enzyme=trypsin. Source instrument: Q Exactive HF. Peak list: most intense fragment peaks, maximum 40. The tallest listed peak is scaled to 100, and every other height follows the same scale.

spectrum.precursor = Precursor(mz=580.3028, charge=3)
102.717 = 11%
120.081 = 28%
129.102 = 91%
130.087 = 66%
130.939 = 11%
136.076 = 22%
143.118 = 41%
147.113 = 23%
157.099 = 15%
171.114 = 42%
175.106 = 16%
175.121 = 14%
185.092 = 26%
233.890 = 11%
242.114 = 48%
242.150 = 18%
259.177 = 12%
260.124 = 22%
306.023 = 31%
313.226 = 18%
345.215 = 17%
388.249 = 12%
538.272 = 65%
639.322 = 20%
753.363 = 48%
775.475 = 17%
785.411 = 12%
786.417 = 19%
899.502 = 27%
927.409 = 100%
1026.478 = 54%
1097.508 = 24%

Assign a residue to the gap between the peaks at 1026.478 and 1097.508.
The residue mass of alanine (A) is 71.037, which matches the gap of 71.030.

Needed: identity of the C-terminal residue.
Arginine [R].

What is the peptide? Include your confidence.
TTGLVGLAVC(pam)NTPHER - 90%

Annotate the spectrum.
129.102 internal VG-CO, 143.118 internal GL-CO, 157.099 internal VG, 171.114 internal GL, 175.106 a_2, 175.121 y_1, 185.092 b_2-H2O, 242.114 b_3-H2O, 242.150 internal GLA, 260.124 b_3, 538.272 y_4, 639.322 y_5, 753.363 y_6, 927.409 y_7, 1026.478 y_8, 1097.508 y_9

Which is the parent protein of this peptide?
NADH dehydrogenase [ubiquinone] 1 alpha subcomplex subunit 5 (NDUFA5, Q16718), residues 8 to 23.

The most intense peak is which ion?
At m/z 927.409: y_7, corresponding to the last 7 residues (CNTPHER), charge 1+.

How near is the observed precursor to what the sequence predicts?
With a calculated m/z of 580.3017, the error comes to +1.9 ppm.

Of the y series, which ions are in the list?
y1, y4, y5, y6, y7, y8 and y9.